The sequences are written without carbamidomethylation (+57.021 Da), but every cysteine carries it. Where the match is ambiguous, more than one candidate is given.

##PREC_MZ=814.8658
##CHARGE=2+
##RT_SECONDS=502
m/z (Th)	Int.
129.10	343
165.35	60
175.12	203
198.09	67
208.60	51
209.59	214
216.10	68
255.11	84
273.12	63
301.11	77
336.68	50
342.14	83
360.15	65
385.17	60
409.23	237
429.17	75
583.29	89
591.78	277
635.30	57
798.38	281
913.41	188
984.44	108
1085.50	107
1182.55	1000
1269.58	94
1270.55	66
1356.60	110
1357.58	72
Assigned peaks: 175.12 is y_1, 198.09 is int. SQ-H2O, 216.10 is int. SQ, 255.11 is b_3-H2O, 273.12 is b_3, 342.14 is b_4-H2O, 360.15 is b_4, 409.23 is y_3, 429.17 is b_5-H2O, 583.29 is y_5, 591.78 is y_11²⁺, 635.30 is y_12²⁺, 798.38 is y_7, 913.41 is y_8, 984.44 is y_9, 1085.50 is y_10, 1182.55 is y_11, 1269.58 is y_12, 1356.60 is y_13
Proposed peptide: GSQSSPTADSQSSPHR, 99%
Modifications: none | Molecular formula: C63H101N23O28 | Mass error: -1.0 ppm | Share of listed intensity explained: 77% | Protein: FERM domain-containing protein (EPB41L2, A0ABI7X4X9) | Observed mass: 1627.717 Da | Order not fixed by the main ion series: G1-Q3, S10-Q11, P14-H15

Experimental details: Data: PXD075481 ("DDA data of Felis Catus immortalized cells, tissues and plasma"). The sample comes from Felis catus. Conditions of this sample: material: brain tissue; health: healthy. Digestion: trypsin. Mass spectrometer Q Exactive HF, fragmentation HCD.